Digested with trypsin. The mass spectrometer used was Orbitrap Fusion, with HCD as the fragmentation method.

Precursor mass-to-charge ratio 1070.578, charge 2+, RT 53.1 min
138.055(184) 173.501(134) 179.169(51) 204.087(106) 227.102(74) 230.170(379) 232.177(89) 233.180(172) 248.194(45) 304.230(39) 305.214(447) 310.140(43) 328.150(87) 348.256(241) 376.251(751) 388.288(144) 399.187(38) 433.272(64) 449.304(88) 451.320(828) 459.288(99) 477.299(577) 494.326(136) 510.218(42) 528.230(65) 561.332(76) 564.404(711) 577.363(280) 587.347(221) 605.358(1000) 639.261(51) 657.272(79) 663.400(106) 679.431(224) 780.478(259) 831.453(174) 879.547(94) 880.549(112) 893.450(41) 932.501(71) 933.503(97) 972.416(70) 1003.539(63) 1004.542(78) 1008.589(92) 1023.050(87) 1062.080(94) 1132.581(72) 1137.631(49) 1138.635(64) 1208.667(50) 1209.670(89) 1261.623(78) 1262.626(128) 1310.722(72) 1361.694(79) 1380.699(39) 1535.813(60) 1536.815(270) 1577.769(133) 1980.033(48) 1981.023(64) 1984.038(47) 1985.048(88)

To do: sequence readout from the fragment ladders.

The precursor, m/z 1070.578 with charge state 2+, has neutral mass 2139.141 Da.

y ladder as read from the C-terminus, with water plus a proton (19.018) as the base:
y1 451.320: +432.302 = K(+304.21)
y2 564.404: +113.084 = L/I
y3 679.431: +115.027 = D
y4 780.478: +101.047 = T
y5 879.547: +99.069 = V
y6 1008.589: +129.042 = E
y7 1137.631: +129.042 = E
y8 1208.667: +71.036 = A
y(n) 1535.813: +327.146 = a gap of unknown composition
What remains between the final y ion and the whole peptide (MH+)? 604.34 = a gap (could be H + Y, or N + W, after taking off the terminal +304.21, in either order)

With a proton (1.007) as the starting point, the b ladder from the N-terminus reads:
b1 376.251: +375.244 = A with the terminal +304.21
b2 477.299: +101.048 = T
b3 605.358: +128.059 = Q
b5 831.453: +226.095 = a gap (could be E + P, in either order)
b6 932.501: +101.048 = T
b7 1003.539: +71.038 = A
b8 1132.581: +129.042 = E
b9 1261.623: +129.042 = E

So far the sequence reads [TMTpro]-ATQ[gap 226.095]TAEEVTDLK[TMTpro], with masses in place of the unread parts. Each L may be isoleucine.

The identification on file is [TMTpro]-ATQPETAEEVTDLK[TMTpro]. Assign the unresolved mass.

226.095 = PE (calculated 226.095)
Peptide mass: 2139.156 Da (calculated).

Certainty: strong
Interpreted peaks: y1 (451.32), y2 (564.40), y3 (679.43), y4 (780.48), y5 (879.55), y6 (1008.59), y7 (1137.63), y8 (1208.67), y11 (1535.81), b1 (376.25), b2 (477.30), b3 (605.36), b5 (831.45), b6 (932.50), b7 (1003.54), b8 (1132.58), b9 (1261.62), b2-H2O (459.29), b3-H2O (587.35), a1 (348.26), a2 (449.30), a3 (577.36), p-NH3^2+ (1062.08), int(PE) (227.10), int(PET-H2O) (310.14), int(PET) (328.15), int(PETA) (399.19), int(PETAE) (528.23), int(PETAEE) (657.27), tag ion (305.21), b7 isotope (1004.54), y7 isotope (1138.64)